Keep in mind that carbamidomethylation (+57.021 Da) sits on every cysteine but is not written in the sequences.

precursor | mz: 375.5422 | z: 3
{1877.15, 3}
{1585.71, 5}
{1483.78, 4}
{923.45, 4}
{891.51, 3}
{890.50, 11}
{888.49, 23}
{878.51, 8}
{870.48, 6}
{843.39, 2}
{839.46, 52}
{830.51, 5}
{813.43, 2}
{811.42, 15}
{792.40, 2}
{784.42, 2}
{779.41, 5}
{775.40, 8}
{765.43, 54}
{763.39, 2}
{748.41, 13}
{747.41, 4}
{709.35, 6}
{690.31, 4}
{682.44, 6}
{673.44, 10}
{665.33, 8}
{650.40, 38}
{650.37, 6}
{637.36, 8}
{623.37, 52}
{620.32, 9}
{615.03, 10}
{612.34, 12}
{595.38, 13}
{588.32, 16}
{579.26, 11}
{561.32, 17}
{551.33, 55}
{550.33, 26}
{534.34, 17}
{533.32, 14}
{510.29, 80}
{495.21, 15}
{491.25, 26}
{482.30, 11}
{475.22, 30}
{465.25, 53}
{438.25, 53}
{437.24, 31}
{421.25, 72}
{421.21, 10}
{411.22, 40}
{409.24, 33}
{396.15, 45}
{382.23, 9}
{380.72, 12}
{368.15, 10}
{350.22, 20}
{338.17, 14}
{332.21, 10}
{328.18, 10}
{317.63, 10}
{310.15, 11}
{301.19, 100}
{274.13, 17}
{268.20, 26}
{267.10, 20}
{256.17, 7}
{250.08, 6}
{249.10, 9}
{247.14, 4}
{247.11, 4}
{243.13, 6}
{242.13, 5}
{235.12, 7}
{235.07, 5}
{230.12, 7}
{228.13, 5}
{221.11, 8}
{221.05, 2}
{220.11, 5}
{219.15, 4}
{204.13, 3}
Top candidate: M(+15.99)VIDVLHPGK
Confidence in the match: secure, 99%
Modifications: oxidation on M1
Mass error: -1.1 ppm
Share of listed intensity explained: 44%
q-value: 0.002
Protein match: Small ribosomal subunit protein eS24 (Rps24, P62849)
Protein's organism: Mus musculus
Observed mass: 1123.605 Da
Residues whose order the peaks leave open: M1-V2, G9-K10
Peak annotations: y2 (204.13), y3 (301.19), y4 (438.25), y5 (551.33), y6 (650.40), y7 (765.43), y8 (878.51), b2 (247.11), b4 (475.22), y4-NH3 (421.21), y7-H2O (747.41), y7-NH3 (748.41), b4-CH4SO (411.22), b5-CH4SO (510.29), b6-CH4SO (623.37), int(VID) (328.18), int(VLH) (350.22), int(DVLH) (465.25)

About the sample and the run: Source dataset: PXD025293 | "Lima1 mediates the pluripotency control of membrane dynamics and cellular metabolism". Species of origin: Mus musculus. Experimental condition: treatment: proximity-dependent biotinylation of Lima1 interactors; extract: anti-biotin antibody enrichment of biotinylated peptides. Proteolytic enzyme: trypsin. The mass spectrometer used for acquisition was timsTOF Pro. Peaks come from MaxQuant's processed lists, in which most multiply charged fragments are given as 1+.